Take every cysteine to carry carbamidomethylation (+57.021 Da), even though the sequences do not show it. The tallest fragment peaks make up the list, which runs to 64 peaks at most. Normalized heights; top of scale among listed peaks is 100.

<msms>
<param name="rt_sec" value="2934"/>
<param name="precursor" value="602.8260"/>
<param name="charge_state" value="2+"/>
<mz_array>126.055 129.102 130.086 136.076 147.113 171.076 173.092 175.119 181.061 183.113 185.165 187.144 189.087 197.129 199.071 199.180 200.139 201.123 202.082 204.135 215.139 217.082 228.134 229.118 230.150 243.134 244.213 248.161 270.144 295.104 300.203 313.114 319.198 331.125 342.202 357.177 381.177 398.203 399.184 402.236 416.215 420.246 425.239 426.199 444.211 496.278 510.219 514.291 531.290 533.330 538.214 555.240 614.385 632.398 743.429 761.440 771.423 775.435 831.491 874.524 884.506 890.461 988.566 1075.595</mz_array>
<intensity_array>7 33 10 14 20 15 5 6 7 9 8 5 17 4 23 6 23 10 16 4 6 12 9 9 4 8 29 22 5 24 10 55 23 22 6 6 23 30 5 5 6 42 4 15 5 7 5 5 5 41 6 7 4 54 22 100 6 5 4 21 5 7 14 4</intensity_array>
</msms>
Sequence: ESNIEVLTATK
ID confidence: near certain, 99%
Runners-up: n/a
Formula: C51H89N13O20
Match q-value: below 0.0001
Source protein: ABM domain-containing protein (EHI_085050, C4M1L5)
Location: 84-94
Organism: Entamoeba histolytica
Measured neutral mass: 1203.637 Da
Marked peaks: 147.113 [y1 +K] | 248.161 [y2 +T] | 319.198 [y3 +A] | 420.246 [y4 +T] | 533.330 [y5 +L] | 632.398 [y6 +V] | 761.440 [y7 +E] | 874.524 [y8 +I] | 988.566 [y9 +N] | 1075.595 [y10 +S] | 217.082 [b2 +ES] | 331.125 [b3 +N] | 444.211 [b4 +I] | 129.102 [y1-H2O] | 130.086 [y1-NH3] | 230.150 [y2-H2O] | 402.236 [y4-H2O] | 614.385 [y6-H2O] | 743.429 [y7-H2O] | 199.071 [b2-H2O] | 313.114 [b3-H2O] | 426.199 [b4-H2O] | 555.240 [b5-H2O] | 189.087 [a2] | 416.215 [a4] | 173.092 [int(TA)] | 187.144 [int(LT-CO)] | 197.129 [int(LT-H2O)] | 200.139 [int(NI-CO)] | 201.123 [int(EV-CO)] | 202.082 [int(SN)] | 215.139 [int(LT)] | 228.134 [int(NI)] | 229.118 [int(EV)] | 243.134 [int(IE)] | 342.202 [int(IEV)] | 357.177 [int(NIE)]

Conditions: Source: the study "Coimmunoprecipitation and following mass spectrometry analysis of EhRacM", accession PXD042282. Organism of origin: Entamoeba histolytica HM-1:IMSS. The sample: strain: HM-1:IMSS; material: trophozoites; genotype: HA-EhRacM overexpression; treatment: DSP crosslinking; medium: BIS medium; extract: anti-HA co-immunoprecipitation eluate. Digestion enzyme: trypsin. Instrument | Orbitrap Fusion Lumos.